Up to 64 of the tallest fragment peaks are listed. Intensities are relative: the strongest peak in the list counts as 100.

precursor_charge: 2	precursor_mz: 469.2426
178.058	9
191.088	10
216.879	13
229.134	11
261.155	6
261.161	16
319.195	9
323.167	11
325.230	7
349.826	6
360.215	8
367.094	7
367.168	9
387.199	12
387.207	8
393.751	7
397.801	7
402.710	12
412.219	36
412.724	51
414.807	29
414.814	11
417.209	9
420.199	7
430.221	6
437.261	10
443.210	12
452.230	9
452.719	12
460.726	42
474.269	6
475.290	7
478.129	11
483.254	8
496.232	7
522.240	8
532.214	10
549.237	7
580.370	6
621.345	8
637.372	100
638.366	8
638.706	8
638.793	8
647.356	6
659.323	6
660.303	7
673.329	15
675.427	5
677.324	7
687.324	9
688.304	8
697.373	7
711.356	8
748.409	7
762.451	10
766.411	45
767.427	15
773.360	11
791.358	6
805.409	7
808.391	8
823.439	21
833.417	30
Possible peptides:
1) NGEFTKNK: 99%
Modified residues: none
Elemental formula: C40H64N12O14
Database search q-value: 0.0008
Source protein: Lathosterol oxidase (Sc5d, O88822)
Observed mass: 936.471 Da
Order not shown by the fragments: F4-T5
Peak labels:
178.058	9 (none)
191.088	10 (none)
216.879	13 (none)
229.134	11 (none)
261.155	6 (y2)
261.161	16 (none)
319.195	9 (none)
323.167	11 (none)
325.230	7 (none)
349.826	6 (none)
360.215	8 (none)
367.094	7 (none)
367.168	9 (none)
387.199	12 (none)
387.207	8 (none)
393.751	7 (none)
397.801	7 (none)
402.710	12 (none)
412.219	36 (y7++)
412.724	51 (none)
414.807	29 (none)
414.814	11 (none)
417.209	9 (none)
420.199	7 (none)
430.221	6 (none)
437.261	10 (none)
443.210	12 (none)
452.230	9 (none)
452.719	12 (none)
460.726	42 (precursor-NH3++)
474.269	6 (none)
475.290	7 (none)
478.129	11 (none)
483.254	8 (none)
496.232	7 (none)
522.240	8 (none)
532.214	10 (b5-NH3)
549.237	7 (b5)
580.370	6 (none)
621.345	8 (none)
637.372	100 (y5)
638.366	8 (none)
638.706	8 (none)
638.793	8 (none)
647.356	6 (none)
659.323	6 (b6-H2O)
660.303	7 (b6-NH3)
673.329	15 (none)
675.427	5 (none)
677.324	7 (b6)
687.324	9 (none)
688.304	8 (none)
697.373	7 (none)
711.356	8 (none)
748.409	7 (y6-H2O)
762.451	10 (none)
766.411	45 (y6)
767.427	15 (none)
773.360	11 (b7-H2O)
791.358	6 (b7)
805.409	7 (y7-H2O)
808.391	8 (none)
823.439	21 (y7)
833.417	30 (none)

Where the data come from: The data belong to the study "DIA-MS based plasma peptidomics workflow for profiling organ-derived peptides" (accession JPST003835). Sample: Mus musculus. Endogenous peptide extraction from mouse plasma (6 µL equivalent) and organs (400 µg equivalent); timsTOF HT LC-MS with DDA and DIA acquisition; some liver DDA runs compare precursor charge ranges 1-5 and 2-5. Experimental condition: material: liver; extract: endogenous peptide extract. No enzymatic digestion preceded the measurement of these peptides. Tandem mass spectra were obtained on timsTOF HT.